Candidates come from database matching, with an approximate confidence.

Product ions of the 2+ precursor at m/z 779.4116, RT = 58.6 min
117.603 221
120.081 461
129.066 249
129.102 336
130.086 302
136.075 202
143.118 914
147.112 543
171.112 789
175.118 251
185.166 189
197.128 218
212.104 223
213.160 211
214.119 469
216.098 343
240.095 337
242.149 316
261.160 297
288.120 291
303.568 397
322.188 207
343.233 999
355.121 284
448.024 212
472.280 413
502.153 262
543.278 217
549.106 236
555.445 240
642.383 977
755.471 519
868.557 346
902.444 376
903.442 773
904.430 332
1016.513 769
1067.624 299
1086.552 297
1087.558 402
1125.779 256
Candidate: AVEQDM[Oxidation]LIAVEPVK [high, 99%]
Error: -2.1 ppm
Bond coverage: 7 of 13
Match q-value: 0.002
Source protein: N-acetylgalactosamine kinase (GALK2, A0AAA9SZH8)
Protein positions: 95-108
Measured neutral mass: 1556.809 Da
Peak labels: 129.102 = y1-H2O | 130.086 = y1-NH3 | 143.118 = a2 | 147.112 = y1 | 171.112 = b2 | 343.233 = y3 | 472.280 = y4 | 642.383 = y6 | 755.471 = y7 | 868.557 = y8 | 1086.552 = b10 | 1087.558 = b10 isotope

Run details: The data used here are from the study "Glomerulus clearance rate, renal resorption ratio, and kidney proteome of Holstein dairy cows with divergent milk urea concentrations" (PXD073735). Sampled organism(s): Bos taurus. Sample conditions: strain: German Holstein; material: kidney cortex and medulla; medium: total mixed ration, 15% crude protein. Enzyme used for proteolysis: trypsin. The mass spectrometer used for acquisition was Q Exactive HF.